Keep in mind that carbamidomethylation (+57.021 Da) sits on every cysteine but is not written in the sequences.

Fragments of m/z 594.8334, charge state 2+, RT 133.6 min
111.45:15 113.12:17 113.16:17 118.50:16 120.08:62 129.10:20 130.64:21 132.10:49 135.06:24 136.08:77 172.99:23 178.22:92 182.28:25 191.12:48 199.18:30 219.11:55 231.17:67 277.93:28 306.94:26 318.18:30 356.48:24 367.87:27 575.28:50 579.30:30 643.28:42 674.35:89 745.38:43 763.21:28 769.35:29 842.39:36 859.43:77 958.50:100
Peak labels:
958.50,b9
674.35,b6
859.43,b8
231.17,y2
120.08,immonium F
219.11,b2
575.28,b5
132.10,y1
191.12,a2
745.38,b7
842.39,b8-NH3
318.18,b3
First choice: AFVEQVANVVL [99%]
Modifications: none
Molecular formula: C55H89N13O16
Theoretical neutral mass: 1187.6550 Da
Backbone bonds with an ion: 8 of 10
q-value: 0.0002
From protein: S-arrestin (SAG, P10523)
Residues: 243-253
Protein's organism: Homo sapiens
Specificity: one end was not made by the enzyme

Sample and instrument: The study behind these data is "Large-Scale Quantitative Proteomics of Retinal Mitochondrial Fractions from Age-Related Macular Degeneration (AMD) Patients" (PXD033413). Organism(s): Homo sapiens. Experimental condition: material: retinal pigment epithelium, organelle-enriched fraction; clinical group: no AMD (Minnesota Grading System stage 1). Peptides were produced with trypsin as the protease. Instrument used: Orbitrap Fusion Lumos.